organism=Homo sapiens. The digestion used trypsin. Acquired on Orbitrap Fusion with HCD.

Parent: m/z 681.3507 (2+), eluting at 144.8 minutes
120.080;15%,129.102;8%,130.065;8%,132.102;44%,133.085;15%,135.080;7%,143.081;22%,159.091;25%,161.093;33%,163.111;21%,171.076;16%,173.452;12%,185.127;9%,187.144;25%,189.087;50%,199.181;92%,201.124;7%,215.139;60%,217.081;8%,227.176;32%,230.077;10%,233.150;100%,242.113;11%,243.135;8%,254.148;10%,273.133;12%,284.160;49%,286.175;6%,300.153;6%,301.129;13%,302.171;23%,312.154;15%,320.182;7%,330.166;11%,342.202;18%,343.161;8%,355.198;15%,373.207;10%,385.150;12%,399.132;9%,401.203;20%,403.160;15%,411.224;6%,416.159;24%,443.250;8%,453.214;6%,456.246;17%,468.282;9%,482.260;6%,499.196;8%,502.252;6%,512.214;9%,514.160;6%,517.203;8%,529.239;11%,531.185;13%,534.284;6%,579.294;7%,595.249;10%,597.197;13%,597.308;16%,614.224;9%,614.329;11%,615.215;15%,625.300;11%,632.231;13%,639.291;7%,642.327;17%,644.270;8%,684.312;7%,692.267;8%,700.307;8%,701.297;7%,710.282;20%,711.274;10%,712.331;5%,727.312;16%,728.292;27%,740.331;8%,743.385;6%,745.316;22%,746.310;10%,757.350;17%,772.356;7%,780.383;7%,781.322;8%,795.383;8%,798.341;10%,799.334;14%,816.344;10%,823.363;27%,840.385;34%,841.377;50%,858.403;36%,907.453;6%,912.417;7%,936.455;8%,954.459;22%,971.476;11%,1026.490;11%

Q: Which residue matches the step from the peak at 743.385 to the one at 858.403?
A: Observed 115.018, residue mass 115.027, matched to aspartate (D).

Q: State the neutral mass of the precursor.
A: Neutral mass = 2 × (m/z − 1.00728) = 1360.687 Da.

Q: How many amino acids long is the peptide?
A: It has 12 residues.

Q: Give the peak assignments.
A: 215.139 b2, 302.171 b3, 373.207 b4, 502.252 b5, 743.385 b7, 858.403 b8, 971.476 y8-H2O, 284.160 b3-H2O, 355.198 b4-H2O, 841.377 b8-NH3, 187.144 a2

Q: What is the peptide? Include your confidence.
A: TISAEIQDELSR
Certainty: 90%

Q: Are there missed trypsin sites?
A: Missed cleavages: none.

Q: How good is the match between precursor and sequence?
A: The mass error is +2.5 ppm, as the calculated m/z is 681.3490.

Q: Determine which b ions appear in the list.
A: b2, b3, b4, b5, b7 and b8.

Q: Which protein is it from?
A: Protein TALPID3 (KIAA0586, Q9BVV6), residues 531 to 542.